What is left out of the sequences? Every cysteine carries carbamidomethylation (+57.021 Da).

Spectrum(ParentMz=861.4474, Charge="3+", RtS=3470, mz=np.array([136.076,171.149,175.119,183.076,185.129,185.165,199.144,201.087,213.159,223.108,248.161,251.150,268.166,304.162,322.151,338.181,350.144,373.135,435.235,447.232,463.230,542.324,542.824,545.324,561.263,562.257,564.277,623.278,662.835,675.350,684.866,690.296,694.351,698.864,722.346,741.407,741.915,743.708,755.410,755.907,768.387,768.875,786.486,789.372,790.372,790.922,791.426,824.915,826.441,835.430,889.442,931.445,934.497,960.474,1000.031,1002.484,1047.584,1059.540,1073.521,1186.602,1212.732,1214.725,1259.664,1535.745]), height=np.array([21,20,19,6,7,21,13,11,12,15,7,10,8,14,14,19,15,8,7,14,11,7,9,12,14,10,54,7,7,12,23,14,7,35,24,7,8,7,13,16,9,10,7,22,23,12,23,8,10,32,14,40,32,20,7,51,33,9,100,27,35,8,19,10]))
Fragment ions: {"y(1)": 175.119, "y(2)": 304.162, "y(4)": 561.263, "y(6)": 789.372, "y(8)": 931.445, "y(9)": 1002.484, "y(10)": 1073.521, "y(11)": 1186.602, "y(14)": 1535.745, "y(15)(2+)": 824.915, "b(2)": 213.159, "b(6)": 722.346, "b(7)": 835.430, "b(8)": 934.497, "b(9)": 1047.584, "b(11)": 1259.664, "b(12)(2+)": 698.864, "b(13)(2+)": 755.410, "b(14)(2+)": 790.922, "b(15)(2+)": 826.441, "a(2)": 185.165, "a(6)": 694.351, "internal-LA": 185.129, "internal-HL": 251.150, "internal-PDH": 350.144, "internal-DEQ": 373.135, "internal-LPDH": 463.230, "b(13)(2+) isotope": 755.907, "b(14)(2+) isotope": 791.426}
Assignment: LVDEQHLVLPDHLAAAAVEQEER (prob. 0.99)
Modified residues: none | Molecular formula: C112H180N32O38 | Share of listed intensity explained: 58% | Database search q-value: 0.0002 | Protein match: Probable copper-exporting P-type ATPase V (ctpV, P9WPS3) | Taxon: Mycobacterium tuberculosis | Order taken from the database: L1-V2, D3-H6, P10-D11, V18-E19, Q20-E21
Further peaks fit a co-eluting peptide: EAEAGGITQHIGAYQVAVDLDGSQR (3+), giving b(2) 201.087, y(4) 447.232, y(5) 562.257, y(6) 675.350, y(7) 790.372, y(8) 889.442, y(9) 960.474, y(10) 1059.540

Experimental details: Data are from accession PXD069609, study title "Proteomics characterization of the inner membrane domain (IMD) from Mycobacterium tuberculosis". Sample: Mycobacterium tuberculosis TBR27. The sample: material: inner membrane domain fraction; medium: Middlebrook 7H9 with OADC. Protease used: trypsin. Spectra from Q Exactive.